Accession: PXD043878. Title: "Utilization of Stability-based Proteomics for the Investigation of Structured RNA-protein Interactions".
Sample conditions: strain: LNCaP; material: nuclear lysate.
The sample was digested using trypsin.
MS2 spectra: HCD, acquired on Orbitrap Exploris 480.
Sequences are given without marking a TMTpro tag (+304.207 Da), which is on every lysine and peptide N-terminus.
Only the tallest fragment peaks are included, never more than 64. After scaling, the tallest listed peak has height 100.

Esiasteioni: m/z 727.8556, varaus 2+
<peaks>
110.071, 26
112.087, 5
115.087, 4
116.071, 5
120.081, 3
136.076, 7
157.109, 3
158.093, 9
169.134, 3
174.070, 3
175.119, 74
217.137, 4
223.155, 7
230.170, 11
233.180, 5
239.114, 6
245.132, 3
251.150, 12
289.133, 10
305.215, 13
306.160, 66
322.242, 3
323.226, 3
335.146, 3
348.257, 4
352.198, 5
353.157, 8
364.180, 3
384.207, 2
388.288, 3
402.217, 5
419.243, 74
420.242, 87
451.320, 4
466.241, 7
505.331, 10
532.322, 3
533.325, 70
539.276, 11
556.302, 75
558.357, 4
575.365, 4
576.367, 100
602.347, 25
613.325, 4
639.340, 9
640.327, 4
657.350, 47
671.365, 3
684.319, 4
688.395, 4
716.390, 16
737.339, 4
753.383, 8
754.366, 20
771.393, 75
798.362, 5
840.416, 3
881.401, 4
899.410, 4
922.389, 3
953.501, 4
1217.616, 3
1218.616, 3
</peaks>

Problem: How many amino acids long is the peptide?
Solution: Peptide length = 9 residues.

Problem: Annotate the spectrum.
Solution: b1 at 420.242 | y6 at 771.393 | y4 at 556.302 | y1 at 175.119 | y3 at 419.243 | b2 at 533.325 | y2 at 306.160 | y5 at 657.350 | imm. H at 110.071 | y6-NH3 at 754.366 | cleaved tag at 305.215 | int. HL at 251.150 | y4-NH3 at 539.276 | y2-NH3 at 289.133 | a2 at 505.331 | y1-NH3 at 158.093 | y5-H2O at 639.340 | y6-H2O at 753.383 | int. NTH at 353.157 | int. HL-CO at 223.155 | int. NTHL at 466.241 | int. TH at 239.114 | y3-NH3 at 402.217 | b4 at 798.362 | int. THL at 352.198 | imm. R-NH3 at 112.087 | b5-H2O at 881.401 | int. LM-CO at 217.137 | y5-NH3 at 640.327 | b3 at 684.319 | b5 at 899.410 | y7 at 922.389 | int. NTH-H2O at 335.146 | int. LM at 245.132 | y1-H2O at 157.109

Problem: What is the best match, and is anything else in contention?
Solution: DLC[Trioxidation]NTHLMR, probability 90%

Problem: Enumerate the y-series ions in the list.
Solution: y1, y2, y3, y4, y5, y6 and y7.